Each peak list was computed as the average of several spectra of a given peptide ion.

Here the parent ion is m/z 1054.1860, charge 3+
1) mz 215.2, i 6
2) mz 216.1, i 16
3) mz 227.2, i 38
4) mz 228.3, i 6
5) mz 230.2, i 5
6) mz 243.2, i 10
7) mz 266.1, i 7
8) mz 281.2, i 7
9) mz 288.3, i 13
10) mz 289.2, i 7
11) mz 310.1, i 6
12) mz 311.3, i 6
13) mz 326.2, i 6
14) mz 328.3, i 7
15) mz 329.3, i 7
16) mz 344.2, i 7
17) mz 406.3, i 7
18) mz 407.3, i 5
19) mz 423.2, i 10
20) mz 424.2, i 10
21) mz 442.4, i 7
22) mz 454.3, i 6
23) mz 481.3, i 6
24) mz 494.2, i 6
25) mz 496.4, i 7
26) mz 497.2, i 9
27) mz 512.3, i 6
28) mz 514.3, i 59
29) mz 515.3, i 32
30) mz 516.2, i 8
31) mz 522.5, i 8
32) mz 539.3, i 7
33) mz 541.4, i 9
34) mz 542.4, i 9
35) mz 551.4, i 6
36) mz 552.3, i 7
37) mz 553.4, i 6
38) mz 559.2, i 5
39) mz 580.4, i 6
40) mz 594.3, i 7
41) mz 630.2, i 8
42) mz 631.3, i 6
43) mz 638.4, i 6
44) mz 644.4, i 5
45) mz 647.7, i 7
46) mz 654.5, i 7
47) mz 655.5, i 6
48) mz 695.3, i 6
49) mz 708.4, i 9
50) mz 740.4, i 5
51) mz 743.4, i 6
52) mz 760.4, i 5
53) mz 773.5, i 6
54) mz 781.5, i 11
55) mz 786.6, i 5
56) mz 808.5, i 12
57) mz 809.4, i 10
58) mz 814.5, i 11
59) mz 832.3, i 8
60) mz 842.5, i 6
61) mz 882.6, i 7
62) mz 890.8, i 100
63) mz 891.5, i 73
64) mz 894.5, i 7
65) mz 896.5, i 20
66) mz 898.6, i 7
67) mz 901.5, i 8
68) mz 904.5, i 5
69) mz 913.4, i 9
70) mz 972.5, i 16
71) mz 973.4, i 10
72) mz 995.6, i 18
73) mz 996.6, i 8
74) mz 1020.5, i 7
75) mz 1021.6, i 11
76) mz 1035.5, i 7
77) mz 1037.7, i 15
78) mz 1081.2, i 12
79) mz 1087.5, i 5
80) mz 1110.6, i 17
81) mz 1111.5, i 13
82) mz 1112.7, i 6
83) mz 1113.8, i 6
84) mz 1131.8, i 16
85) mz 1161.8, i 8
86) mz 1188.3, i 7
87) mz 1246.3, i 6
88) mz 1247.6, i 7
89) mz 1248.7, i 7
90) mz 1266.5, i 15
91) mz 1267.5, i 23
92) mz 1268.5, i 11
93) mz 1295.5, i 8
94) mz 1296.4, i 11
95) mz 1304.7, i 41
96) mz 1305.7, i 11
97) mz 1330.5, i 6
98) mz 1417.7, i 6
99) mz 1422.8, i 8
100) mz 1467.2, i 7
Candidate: ILTNQTN(+0.98)LTSTFYTGSIGHDVSTGVEFTR - medium or ILTN(+0.98)QTNLTSTFYTGSIGHDVSTGVEFTR - very low
Protein match: Catecholate siderophore receptor Fiu (fiu, P75780)
Taxon: Escherichia coli
Ion assignments under the best match: 227.2 -> b2+, 326.2 -> y5++, 328.3 -> b3+, 406.3 -> y3-NH3+, 423.2 -> y3+, 442.4 -> b4+, 542.4 -> a5+, 552.3 -> y4+, 654.5 -> b6-NH3+, 708.4 -> y6+, 781.5 -> y15++, 809.4 -> y7+, 882.6 -> b8-NH3+, 896.5 -> y8+, 913.4 -> y17++, 995.6 -> y9+, 996.6 -> y9+ M+1, 1037.7 -> y19++, 1081.2 -> y20++, 1110.6 -> y10+, 1111.5 -> y10+ M+1, 1131.8 -> y21++, 1188.3 -> y22++, 1247.6 -> y11+, 1248.7 -> y11+ M+1, 1296.4 -> y24++ or b25-H2O++, 1304.7 -> y12+, 1305.7 -> y12+ M+1, 1417.7 -> y13+

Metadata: Species sampled: Escherichia coli. The fragments were produced by HCD. Fragments were measured at unit resolution, so match them within 0.5 m/z.